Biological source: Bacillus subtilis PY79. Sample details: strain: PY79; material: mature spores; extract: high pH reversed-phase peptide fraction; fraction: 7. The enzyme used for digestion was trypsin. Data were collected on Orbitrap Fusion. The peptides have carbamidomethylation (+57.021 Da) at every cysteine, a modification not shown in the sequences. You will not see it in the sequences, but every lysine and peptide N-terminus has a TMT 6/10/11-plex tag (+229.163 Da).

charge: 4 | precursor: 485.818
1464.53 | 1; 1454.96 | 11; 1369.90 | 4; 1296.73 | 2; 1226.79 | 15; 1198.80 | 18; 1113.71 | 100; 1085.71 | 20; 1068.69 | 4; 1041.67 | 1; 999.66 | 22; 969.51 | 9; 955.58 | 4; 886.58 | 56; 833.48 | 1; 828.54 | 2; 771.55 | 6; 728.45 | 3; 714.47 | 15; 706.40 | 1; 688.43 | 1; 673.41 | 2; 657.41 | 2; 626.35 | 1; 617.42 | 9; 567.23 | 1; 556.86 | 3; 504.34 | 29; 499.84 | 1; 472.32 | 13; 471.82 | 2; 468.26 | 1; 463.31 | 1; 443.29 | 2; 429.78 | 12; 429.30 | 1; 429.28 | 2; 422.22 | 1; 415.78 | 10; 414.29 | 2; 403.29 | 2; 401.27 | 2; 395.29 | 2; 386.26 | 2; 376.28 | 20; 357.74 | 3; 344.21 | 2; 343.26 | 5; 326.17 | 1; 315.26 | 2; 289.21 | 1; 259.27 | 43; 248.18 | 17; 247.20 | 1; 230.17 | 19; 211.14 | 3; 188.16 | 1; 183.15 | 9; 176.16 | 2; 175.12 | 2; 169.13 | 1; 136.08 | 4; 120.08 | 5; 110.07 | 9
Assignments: 1113.71 [b6], 886.58 [b4], 504.34 [y2], 999.66 [b5], 1085.71 [a6], 376.28 [y1], 230.17 [whole tag], 1198.80 [a7], 1226.79 [b7], 714.47 [y4], 183.15 [int. IP-CO], 617.42 [y3], 771.55 [b3], 343.26 [b1], 357.74 [y4++], 211.14 [int. IP], 315.26 [a1], 657.41 [int. AKDL], 414.29 [b2], 429.30 [int. AK]
Candidates, best first:
1) IAKDLNIPIQK (prob. 0.99)
Modifications: only the fixed ones; Stretches of unproven order: none